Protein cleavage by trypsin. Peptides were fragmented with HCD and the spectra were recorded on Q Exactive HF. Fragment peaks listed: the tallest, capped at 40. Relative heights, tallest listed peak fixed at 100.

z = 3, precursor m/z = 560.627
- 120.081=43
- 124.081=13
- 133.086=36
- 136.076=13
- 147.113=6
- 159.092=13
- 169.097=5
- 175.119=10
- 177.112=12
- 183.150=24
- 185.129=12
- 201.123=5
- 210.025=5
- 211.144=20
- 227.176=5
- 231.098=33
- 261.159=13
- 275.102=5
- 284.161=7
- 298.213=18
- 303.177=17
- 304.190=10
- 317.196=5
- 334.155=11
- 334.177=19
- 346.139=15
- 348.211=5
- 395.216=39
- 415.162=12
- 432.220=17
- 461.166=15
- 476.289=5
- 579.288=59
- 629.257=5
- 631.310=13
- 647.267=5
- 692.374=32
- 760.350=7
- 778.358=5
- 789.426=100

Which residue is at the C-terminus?
Arginine (R)

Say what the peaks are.
m/z 175.119: y1 +R
m/z 303.177: y2 +Q
m/z 432.220: y3 +E
m/z 579.288: y4 +F
m/z 692.374: y5 +L
m/z 789.426: y6 +P
m/z 395.216: y6^2+
m/z 201.123: b2 +LS
m/z 778.358: b7
m/z 631.310: b6-H2O
m/z 760.350: b7-H2O
m/z 183.150: LP-CO internal
m/z 211.144: LP internal
m/z 231.098: ET internal
m/z 261.159: LF internal
m/z 120.081: immonium F

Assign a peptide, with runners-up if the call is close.
LSFAETELPLFEQR
Probability correct: 99%
Could also be: -

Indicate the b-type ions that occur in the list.
b2 and b7.

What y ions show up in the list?
y1, y2, y3, y4, y5 and y6.

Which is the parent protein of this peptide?
ATP synthase gamma chain (atpG, P17253), residues 60 to 73.

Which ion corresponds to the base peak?
Peak at m/z 789.426, assigned y6: the last 6 residues (PLFEQR), charge 1+.